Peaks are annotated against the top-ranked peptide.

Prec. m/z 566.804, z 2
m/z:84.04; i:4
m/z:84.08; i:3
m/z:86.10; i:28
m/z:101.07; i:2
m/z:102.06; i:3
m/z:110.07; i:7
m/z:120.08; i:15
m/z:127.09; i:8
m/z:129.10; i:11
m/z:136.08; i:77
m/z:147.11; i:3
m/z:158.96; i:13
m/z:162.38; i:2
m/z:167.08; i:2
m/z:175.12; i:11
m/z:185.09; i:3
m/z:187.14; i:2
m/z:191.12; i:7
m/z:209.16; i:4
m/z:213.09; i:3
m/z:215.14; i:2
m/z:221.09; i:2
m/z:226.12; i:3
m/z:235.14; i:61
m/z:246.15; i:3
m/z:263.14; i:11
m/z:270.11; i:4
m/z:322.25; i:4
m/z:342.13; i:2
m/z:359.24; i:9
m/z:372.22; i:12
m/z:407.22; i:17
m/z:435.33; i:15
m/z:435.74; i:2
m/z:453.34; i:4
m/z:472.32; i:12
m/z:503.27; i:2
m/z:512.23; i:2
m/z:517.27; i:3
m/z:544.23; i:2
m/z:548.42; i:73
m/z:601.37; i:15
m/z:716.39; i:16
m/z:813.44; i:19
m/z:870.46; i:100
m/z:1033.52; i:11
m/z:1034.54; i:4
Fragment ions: [(870.46, "y8"), (136.08, "imm(Y)"), (235.14, "a2"), (86.10, "imm(L/I)"), (813.44, "y7"), (407.22, "y7^2"), (716.39, "y6"), (601.37, "y5"), (472.32, "y4"), (263.14, "b2"), (1033.52, "y9"), (175.12, "y1"), (359.24, "y3"), (84.04, "imm(E-H2O)"), (270.11, "GPD internal"), (102.06, "imm(E)"), (185.09, "PD-CO internal"), (213.09, "PD internal"), (517.27, "y9^2"), (246.15, "y2"), (435.74, "y8^2"), (342.13, "PDE internal"), (221.09, "YG internal")]
What it could be:
#1 VYGPDEILAR: 0.99
Formula: C51H81N13O16
Share of listed intensity explained: 67%
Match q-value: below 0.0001
Protein match: tRNA (guanosine(18)-2'-O)-methyltransferase (TRM3, Q07527)
Position in protein: 955-964
Residues the ladder does not order: none

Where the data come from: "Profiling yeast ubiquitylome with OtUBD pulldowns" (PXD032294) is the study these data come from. Taxonomy: Saccharomyces cerevisiae. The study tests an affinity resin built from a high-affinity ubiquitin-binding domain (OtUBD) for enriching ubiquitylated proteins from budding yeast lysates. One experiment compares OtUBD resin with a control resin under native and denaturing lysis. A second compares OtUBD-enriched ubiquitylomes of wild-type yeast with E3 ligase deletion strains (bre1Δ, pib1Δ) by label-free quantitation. Sample details: material: whole cell lysate, affinity pulldown eluate; medium: YPD; time: mid-exponential phase. Proteins were proteolysed with trypsin. Spectra were acquired on Q Exactive.